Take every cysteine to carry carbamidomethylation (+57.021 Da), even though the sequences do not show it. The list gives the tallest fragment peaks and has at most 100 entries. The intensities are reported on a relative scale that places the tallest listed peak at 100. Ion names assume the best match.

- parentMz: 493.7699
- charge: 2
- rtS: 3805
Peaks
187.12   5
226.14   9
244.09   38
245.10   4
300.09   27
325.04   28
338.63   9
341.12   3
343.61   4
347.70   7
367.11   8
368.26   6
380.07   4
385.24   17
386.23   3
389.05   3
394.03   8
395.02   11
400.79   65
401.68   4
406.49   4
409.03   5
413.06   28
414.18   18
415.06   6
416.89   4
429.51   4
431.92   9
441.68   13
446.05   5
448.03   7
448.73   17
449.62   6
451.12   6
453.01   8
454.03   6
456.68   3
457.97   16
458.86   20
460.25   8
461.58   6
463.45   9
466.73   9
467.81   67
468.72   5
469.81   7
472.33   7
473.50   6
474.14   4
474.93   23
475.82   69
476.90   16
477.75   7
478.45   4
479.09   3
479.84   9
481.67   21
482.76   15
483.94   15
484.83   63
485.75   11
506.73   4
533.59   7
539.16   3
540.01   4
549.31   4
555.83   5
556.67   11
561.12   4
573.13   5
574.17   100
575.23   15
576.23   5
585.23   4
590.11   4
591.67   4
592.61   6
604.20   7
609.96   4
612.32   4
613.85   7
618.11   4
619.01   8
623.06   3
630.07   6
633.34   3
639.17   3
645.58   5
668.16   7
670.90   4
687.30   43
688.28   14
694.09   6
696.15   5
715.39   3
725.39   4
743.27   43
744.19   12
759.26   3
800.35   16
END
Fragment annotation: [(574.17, "y5"), (400.79, "y7^2"), (484.83, "parent-H2O^2"), (743.27, "b7"), (687.30, "y6"), (244.09, "y2"), (413.06, "b4"), (300.09, "b3"), (414.18, "y4"), (800.35, "y7"), (575.23, "y5 iso1"), (688.28, "y6 iso1"), (744.19, "b7 iso1"), (226.14, "y2-H2O"), (415.06, "y4 iso1"), (573.13, "b5")]
Sequences that fit:
- ADLICGLPK	very strong, 99%
Modifications: only the fixed ones
Share of listed intensity explained: 41%
Cleavages seen: 5 of 8
Precursor neutral mass: 985.525 Da
Order not shown by the fragments: A1-D2, G6-L7, P8-K9

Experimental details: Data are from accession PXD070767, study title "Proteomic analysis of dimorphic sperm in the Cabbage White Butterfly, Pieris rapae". In terms of species, the sample is from Pieris rapae rapae. Conditions of this sample: health: wild-caught adult male. Proteolysis: trypsin. Instrument used: Orbitrap Fusion Lumos. Fragmentation used: CID. Fragment m/z values are accurate only to about 0.5.